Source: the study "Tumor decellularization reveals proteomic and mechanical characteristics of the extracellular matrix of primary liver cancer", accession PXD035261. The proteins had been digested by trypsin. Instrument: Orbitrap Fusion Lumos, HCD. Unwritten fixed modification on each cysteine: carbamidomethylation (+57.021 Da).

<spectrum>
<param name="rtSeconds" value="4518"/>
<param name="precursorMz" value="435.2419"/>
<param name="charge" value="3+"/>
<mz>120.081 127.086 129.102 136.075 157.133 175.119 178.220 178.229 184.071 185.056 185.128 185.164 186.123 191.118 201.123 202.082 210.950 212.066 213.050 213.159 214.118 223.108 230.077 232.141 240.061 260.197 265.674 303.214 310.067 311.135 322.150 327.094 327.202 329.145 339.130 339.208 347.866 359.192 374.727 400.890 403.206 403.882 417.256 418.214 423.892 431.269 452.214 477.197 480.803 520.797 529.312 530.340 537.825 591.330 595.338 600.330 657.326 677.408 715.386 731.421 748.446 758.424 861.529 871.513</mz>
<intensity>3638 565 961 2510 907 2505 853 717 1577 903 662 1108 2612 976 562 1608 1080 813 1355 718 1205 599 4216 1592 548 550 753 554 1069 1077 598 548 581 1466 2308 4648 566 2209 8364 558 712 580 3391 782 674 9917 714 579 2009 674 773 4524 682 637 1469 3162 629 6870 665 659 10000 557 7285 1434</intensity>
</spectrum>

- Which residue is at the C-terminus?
  It is arginine (R).

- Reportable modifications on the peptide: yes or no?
  Nope.

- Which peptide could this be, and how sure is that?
  NDNVLAFLNKR
Assignment confidence: 99%
Competing matches: none

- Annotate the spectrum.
  748.446  y6
431.269  y7++
374.727  y6++
861.529  y7
677.408  y5
339.208  y5++
530.340  y4
230.077  b2
120.081  immonium F
417.256  y3
186.123  int NV-CO
175.119  y1
480.803  y8++
202.082  a2
595.338  y10++
329.145  int DNV
213.050  b2-NH3
214.118  int NV
185.164  int VL-CO
157.133  int LA-CO
212.066  b2-H2O
529.312  y9-NH3++
265.674  y4++
213.159  int VL
537.825  y9++
185.128  int LA
731.421  y6-NH3
327.202  int NVL
303.214  y2
327.094  b3-NH3